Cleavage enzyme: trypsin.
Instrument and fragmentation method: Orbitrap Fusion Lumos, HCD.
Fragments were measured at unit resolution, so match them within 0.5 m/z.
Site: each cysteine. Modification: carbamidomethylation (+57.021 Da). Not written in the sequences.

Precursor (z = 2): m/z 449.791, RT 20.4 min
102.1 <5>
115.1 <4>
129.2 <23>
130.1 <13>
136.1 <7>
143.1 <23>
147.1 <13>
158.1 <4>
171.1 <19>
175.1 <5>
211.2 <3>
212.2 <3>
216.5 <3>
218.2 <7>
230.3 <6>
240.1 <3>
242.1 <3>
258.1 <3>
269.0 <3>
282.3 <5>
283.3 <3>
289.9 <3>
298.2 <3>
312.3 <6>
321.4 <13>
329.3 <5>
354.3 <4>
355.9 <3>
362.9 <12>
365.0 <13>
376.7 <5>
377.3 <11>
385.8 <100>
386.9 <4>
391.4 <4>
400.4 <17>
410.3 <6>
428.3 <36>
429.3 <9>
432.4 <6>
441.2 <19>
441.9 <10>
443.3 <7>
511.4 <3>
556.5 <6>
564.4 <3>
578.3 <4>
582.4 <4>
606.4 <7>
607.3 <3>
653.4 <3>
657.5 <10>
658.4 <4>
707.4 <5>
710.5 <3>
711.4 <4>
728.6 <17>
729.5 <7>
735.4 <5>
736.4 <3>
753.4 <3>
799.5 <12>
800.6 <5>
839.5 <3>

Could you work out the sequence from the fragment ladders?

A precursor at m/z 449.791 with charge 2+ means a neutral mass of 897.567 Da.

y ladder as read from the C-terminus, with water plus a proton (19.018) as the base:
y1 147.1: +128.1 = K/Q
y2 218.2: +71.1 = A
y4 428.3: +210.1 = a gap that fits L/I + P (order open)
y5 556.5: +128.2 = K/Q
y6 657.5: +101.0 = T
y7 728.6: +71.1 = A
y8 799.5: +70.9 = A
Last y -> MH+ (whole peptide): 99.1 = V

b series (read from the N-terminus; start 1.007, a proton):
b2 171.1: +170.1 = a gap that fits A + V, or G + L/I (order open)
b3 242.1: +71.0 = A

Combined: VAAT(K/Q)<gap 210.1>A(K/Q). These steps give only the mass of each gap.

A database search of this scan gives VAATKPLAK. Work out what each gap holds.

210.1 = PL (calculated 210.137)
The peptide's calculated mass is 897.565 Da.

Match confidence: 99%
Peak assignments: 147.1: y(1), 218.2: y(2), 428.3: y(4), 556.5: y(5), 657.5: y(6), 728.6: y(7), 365.0: y(7)++, 799.5: y(8), 400.4: y(8)++, 171.1: b(2), 242.1: b(3), 129.2: y(1)-H2O, 410.3: y(4)-H2O, 710.5: y(7)-H2O, 711.4: y(7)-NH3, 735.4: b(8)-NH3, 143.1: a(2), 653.4: a(7), 429.3: y(4) 13C, 658.4: y(6) 13C, 729.5: y(7) 13C, 736.4: b(8)-NH3 13C, 800.6: y(8) 13C